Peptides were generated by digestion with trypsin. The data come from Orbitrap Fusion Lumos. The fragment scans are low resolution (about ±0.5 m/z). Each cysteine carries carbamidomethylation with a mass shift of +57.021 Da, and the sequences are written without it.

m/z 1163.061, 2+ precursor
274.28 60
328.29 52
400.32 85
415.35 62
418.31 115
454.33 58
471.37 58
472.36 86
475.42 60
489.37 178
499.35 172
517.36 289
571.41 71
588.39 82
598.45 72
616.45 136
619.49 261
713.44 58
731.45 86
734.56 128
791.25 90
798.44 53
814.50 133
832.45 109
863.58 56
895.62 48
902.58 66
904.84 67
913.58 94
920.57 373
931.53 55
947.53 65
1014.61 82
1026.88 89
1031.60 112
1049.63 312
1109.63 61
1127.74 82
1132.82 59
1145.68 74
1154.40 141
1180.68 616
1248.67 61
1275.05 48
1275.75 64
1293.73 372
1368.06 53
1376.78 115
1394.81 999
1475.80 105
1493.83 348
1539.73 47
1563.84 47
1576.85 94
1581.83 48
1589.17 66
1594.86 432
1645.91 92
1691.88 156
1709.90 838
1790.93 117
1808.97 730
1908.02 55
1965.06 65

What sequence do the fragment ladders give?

Precursor m/z = 1163.061, charge = 2+, neutral mass = 2324.107 Da.

From the C-terminus, the y series, with water plus one proton (19.018) as its origin:
y? 475.42: +456.40 = a gap, left open
y? 619.49: +144.07 = possibly G + S
y? 734.56: +115.07 = D
y? 863.58: +129.02 = E
y? 920.57: +56.99 = G
y? 1049.63: +129.06 = E
y? 1180.68: +131.05 = M
y? 1293.73: +113.05 = L/I
y? 1394.81: +101.08 = T
y? 1493.83: +99.02 = V
y? 1594.86: +101.03 = T
y? 1709.90: +115.04 = D
y? 1808.97: +99.07 = V
y? 1908.02: +99.05 = V
y? 1965.06: +57.04 = G
From the last y ion up to MH+: 360.05 = a gap, left open

In the b series, reading runs from the N-terminus and begins at a proton (1.007):
b? 274.28: +273.27 = possibly C(+57.02) + L/I, or S + W
b? 418.31: +144.03 = possibly G + S
b? 517.36: +99.05 = V
b? 616.45: +99.09 = V
b? 731.45: +115.00 = D
b? 832.45: +101.00 = T
b? 931.53: +99.08 = V
b? 1145.68: +214.15 = possibly D + V, or L/I + T

b 274.28 plus y 1965.06 differs from the neutral mass plus two protons by 86.78 = S

These steps get as far as [gap 273.27]SGVVDTVTLMEGED[gap 144.07][gap 456.40], leaving the gaps open. I and L are not distinguished.

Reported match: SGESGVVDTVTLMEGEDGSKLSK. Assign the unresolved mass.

273.27 = SGE (calculated 273.096)
144.07 = GS (calculated 144.053)
456.40 = KLSK (calculated 456.306)
The whole peptide comes to 2324.105 Da, against 2324.107 measured.

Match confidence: 0.99
Fragment assignments: 274.28 = b3 | 400.32 = b5-H2O | 418.31 = b5 | 475.42 = y4 | 489.37 = a6 | 499.35 = b6-H2O | 517.36 = b6 | 588.39 = a7 | 598.45 = b7-H2O | 616.45 = b7 | 619.49 = y6 | 713.44 = b8-H2O | 731.45 = b8 | 734.56 = y7 | 814.50 = b9-H2O | 832.45 = b9 | 863.58 = y8 | 902.58 = y9-H2O | 913.58 = b10-H2O | 920.57 = y9 | 931.53 = b10 | 1014.61 = b11-H2O | 1026.88 = y20(2+) | 1031.60 = y10-H2O | 1049.63 = y10 | 1127.74 = b12-H2O | 1145.68 = b12 | 1154.40 = precursor-H2O(2+) | 1180.68 = y11 | 1248.67 = a13 | 1275.75 = y12-H2O | 1293.73 = y12 | 1376.78 = y13-H2O | 1394.81 = y13 | 1475.80 = y14-H2O | 1493.83 = y14 | 1563.84 = a16 | 1576.85 = y15-H2O | 1594.86 = y15 | 1691.88 = y16-H2O | 1709.90 = y16 | 1790.93 = y17-H2O | 1808.97 = y17 | 1908.02 = y18 | 1965.06 = y19